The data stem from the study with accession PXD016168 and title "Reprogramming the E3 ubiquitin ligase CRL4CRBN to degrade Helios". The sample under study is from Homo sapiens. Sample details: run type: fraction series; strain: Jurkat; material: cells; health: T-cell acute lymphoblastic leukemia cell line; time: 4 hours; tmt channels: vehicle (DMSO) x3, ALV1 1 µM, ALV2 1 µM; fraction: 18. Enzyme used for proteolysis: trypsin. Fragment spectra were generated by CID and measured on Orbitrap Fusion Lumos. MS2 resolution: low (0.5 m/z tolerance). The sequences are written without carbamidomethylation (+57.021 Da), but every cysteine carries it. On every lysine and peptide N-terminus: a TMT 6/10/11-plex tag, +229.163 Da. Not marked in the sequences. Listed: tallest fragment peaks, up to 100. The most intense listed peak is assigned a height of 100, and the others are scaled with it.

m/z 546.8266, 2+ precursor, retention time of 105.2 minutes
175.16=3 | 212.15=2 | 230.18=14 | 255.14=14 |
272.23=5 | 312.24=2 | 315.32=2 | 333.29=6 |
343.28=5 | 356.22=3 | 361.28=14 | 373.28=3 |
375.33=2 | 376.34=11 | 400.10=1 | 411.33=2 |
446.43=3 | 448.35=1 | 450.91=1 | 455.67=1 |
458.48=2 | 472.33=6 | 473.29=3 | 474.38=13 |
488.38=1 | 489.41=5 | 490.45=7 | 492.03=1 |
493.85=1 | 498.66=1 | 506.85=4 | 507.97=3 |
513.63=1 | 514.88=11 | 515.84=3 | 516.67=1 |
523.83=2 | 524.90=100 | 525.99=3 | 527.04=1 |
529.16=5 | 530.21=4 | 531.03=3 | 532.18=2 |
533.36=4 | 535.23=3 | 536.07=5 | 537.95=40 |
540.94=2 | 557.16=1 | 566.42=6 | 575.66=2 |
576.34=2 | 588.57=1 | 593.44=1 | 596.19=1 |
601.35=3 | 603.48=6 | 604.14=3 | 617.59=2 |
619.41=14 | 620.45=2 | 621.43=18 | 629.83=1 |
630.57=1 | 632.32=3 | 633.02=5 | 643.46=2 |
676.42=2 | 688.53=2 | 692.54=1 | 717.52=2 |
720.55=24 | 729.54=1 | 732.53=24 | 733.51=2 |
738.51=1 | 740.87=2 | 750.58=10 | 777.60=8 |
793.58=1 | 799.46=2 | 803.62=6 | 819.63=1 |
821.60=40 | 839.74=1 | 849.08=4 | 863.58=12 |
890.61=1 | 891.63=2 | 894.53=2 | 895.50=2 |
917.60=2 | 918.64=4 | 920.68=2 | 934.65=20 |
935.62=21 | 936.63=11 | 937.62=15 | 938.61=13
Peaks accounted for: 175.16 -> y1+, 255.14 -> y2-NH3+, 272.23 -> y2+, 333.29 -> a1+, 356.22 -> y3-NH3+, 361.28 -> b1+, 373.28 -> y3+, 446.43 -> a2+, 472.33 -> y4+, 474.38 -> b2+, 537.95 -> prec-H2O++, 601.35 -> y5-H2O+, 603.48 -> b3-H2O+, 619.41 -> y5+, 620.45 -> y5+ 13C, 621.43 -> b3+, 720.55 -> b4+, 732.53 -> y6+, 733.51 -> y6+ 13C, 803.62 -> b5-H2O+, 821.60 -> b5+, 918.64 -> b6+
Possible sequences:
1. MLFVTPR, very high, 99%
Chemical formula: C48[13C]4H86N11[15N]O11S
Theoretical neutral mass: 1091.6364 Da
Explained intensity: 39%
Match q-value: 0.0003
Protein match: KAT8 regulatory NSL complex subunit 3 (KANSL3, Q9P2N6)
Position in protein: 59-65
Taxon: Homo sapiens
Measured neutral mass: 1091.639 Da